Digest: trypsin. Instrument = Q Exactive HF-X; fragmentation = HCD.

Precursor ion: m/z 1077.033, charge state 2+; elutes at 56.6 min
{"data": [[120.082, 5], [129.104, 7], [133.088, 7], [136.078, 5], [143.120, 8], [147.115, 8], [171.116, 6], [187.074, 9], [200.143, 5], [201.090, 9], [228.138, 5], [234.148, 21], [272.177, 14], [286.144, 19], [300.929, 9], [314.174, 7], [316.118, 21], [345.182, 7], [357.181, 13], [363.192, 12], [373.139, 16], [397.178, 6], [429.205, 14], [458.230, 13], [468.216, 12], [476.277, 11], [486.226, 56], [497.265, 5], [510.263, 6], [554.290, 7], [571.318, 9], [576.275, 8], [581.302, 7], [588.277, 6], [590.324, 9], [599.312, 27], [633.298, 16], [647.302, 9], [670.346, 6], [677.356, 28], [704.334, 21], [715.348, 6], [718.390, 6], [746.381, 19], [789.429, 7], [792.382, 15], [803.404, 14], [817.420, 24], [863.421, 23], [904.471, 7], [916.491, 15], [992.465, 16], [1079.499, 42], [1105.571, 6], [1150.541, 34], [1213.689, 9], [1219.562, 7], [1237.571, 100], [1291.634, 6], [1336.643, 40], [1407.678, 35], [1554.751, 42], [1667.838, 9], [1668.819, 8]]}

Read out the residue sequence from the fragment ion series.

The precursor ion at m/z 1077.033 carries charge 2+, so its neutral mass is 2152.051 Da.

Beginning at water plus a proton (19.018), read the y ions from the C-terminus:
y1 147.115: +128.097 = K
y2 234.148: +87.033 = S
y3 363.192: +129.044 = E
y4 476.277: +113.085 = L/I
y5 590.324: +114.047 = N
y6 677.356: +87.032 = S
y7 792.382: +115.026 = D
y8 863.421: +71.039 = A
y9 992.465: +129.044 = E
y10 1079.499: +87.034 = S
y11 1150.541: +71.042 = A
y12 1237.571: +87.030 = S
y13 1336.643: +99.072 = V
y14 1407.678: +71.035 = A
y15 1554.751: +147.073 = F
y16 1667.838: +113.087 = L/I
MH+ - last y ion: 485.22 = a gap, not read here

Beginning at a proton (1.007), read the b ions from the N-terminus:
b2 171.116: +170.109 = possibly A + V, or G + L/I (order not shown)
b3 286.144: +115.028 = D
b4 357.181: +71.037 = A
b5 486.226: +129.045 = E
b6 599.312: +113.086 = L/I
b7 746.381: +147.069 = F
b8 817.420: +71.039 = A
b9 916.491: +99.071 = V

These steps get as far as [gap 170.109]DAELFAVSASEADSNLESK, leaving the gaps open. Mass does not tell L from I, so L stands for either.

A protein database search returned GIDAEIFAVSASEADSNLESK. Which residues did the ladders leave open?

170.109 Da is GI, whose residues add up to 170.106.
Its calculated mass is 2152.017 Da, and the precursor gives 2152.051.

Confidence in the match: 0.99
Fragment assignments: 120.082 is immonium F, 129.104 is y_1-H2O, 143.120 is a_2, 147.115 is y_1, 171.116 is b_2, 187.074 is internal DA, 200.143 is internal NL-CO, 201.090 is internal AE, 228.138 is internal NL, 234.148 is y_2, 286.144 is b_3, 314.174 is internal AEI, 316.118 is internal DAE, 345.182 is y_3-H2O, 357.181 is b_4, 363.192 is y_3, 429.205 is internal IDAE, 458.230 is a_5, 468.216 is b_5-H2O, 476.277 is y_4, 486.226 is b_5, 571.318 is a_6, 581.302 is b_6-H2O, 590.324 is y_5, 599.312 is b_6, 677.356 is y_6, 718.390 is a_7, 746.381 is b_7, 789.429 is a_8, 792.382 is y_7, 817.420 is b_8, 863.421 is y_8, 916.491 is b_9, 992.465 is y_9, 1079.499 is y_10, 1150.541 is y_11, 1219.562 is y_12-H2O, 1237.571 is y_12, 1336.643 is y_13, 1407.678 is y_14, 1554.751 is y_15, 1667.838 is y_16